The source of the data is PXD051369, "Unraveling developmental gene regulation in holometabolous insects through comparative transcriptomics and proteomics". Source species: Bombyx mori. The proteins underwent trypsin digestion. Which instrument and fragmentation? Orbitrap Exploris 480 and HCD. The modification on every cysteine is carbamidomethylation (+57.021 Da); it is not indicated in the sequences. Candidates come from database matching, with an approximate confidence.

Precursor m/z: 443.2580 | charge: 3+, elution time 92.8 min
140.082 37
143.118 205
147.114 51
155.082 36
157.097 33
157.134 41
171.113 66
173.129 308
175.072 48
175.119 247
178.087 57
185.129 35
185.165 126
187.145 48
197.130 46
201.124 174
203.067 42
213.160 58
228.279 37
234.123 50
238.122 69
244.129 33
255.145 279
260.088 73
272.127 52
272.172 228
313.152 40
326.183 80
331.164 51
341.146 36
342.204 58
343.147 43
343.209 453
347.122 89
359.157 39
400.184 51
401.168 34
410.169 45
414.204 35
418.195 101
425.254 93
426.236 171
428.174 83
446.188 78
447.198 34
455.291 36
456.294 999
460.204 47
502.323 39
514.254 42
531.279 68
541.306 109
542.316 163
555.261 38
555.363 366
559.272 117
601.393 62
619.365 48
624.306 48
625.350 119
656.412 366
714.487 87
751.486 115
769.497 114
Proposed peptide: LSSDGVLTVIAPR [99%]
Modifications: none
Chemical formula: C58H102N16O19
Calculated mass: 1326.7507 Da
Error: +1.1 ppm
Share of listed intensity explained: 65%
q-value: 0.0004
Species: Bombyx mori
Fragment annotation: y4 = 456.29, y3 = 343.21, y5 = 555.36, y6 = 656.41, a2 = 173.13, y2-NH3 = 255.15, y1 = 175.12, y2 = 272.17, b2 = 201.12, int VL-CO = 185.17, b6 = 559.27, y7-H2O = 751.49, y7 = 769.50, int SSDG = 347.12, y3-NH3 = 326.18, int SDG = 260.09, a6 = 531.28, int VL = 213.16, int DGV = 272.13, int SS = 175.07, b5 = 460.20, int SD = 203.07, int IA-CO = 157.13, int SDGV = 359.16, int IA = 185.13, int GV = 157.10